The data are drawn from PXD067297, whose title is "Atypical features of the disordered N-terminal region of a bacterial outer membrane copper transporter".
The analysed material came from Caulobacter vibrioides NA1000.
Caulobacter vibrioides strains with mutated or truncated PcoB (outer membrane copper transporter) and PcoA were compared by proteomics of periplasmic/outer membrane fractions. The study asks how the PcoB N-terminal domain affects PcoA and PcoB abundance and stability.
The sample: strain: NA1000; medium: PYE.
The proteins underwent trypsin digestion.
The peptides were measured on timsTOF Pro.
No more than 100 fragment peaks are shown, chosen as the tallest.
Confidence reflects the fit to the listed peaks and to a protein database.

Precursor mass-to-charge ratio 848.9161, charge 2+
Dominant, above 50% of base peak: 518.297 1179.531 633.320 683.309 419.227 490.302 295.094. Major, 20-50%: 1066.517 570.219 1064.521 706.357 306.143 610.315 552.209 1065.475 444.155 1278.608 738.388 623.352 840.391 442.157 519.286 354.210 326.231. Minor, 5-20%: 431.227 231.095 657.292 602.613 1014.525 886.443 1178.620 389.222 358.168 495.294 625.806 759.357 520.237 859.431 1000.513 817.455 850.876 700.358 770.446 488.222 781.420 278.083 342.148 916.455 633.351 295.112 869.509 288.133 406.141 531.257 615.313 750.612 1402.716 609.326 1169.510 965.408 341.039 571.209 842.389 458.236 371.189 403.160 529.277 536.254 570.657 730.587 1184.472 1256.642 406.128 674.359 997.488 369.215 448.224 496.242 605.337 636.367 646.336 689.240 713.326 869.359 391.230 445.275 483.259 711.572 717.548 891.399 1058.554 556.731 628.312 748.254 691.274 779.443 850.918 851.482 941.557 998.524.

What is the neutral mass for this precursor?
Taking the proton mass 1.00728 off the m/z and then multiplying by 2 gives 1695.818 Da.

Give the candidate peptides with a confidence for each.
GTFLVDPQGVIQFM[Oxidation]E
Match confidence: 99%

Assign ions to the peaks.
mz,ion
295.094,y2
442.157,y3
570.219,y4
683.309,y5
1064.521,y9
1179.531,y10
1278.608,y11
306.143,b3
419.227,b4
518.297,b5
633.320,b6
1014.525,b10
1402.716,b13
231.095,y2-64
552.209,y4-18
1000.513,y9-64
288.133,b3-18
615.313,b6-18
997.488,b10-17
391.230,a4
490.302,a5
840.391,prec-17(2+)
495.294,internal PQGVI
536.254,internal IQFM[Oxidation]
623.352,internal PQGVIQ

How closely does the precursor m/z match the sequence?
-0.1 ppm, based on a calculated m/z of 848.9162.

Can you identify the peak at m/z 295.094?
The ion y2 gives the peak at m/z 295.094; it corresponds to the last 2 residues (ME), charge 1+.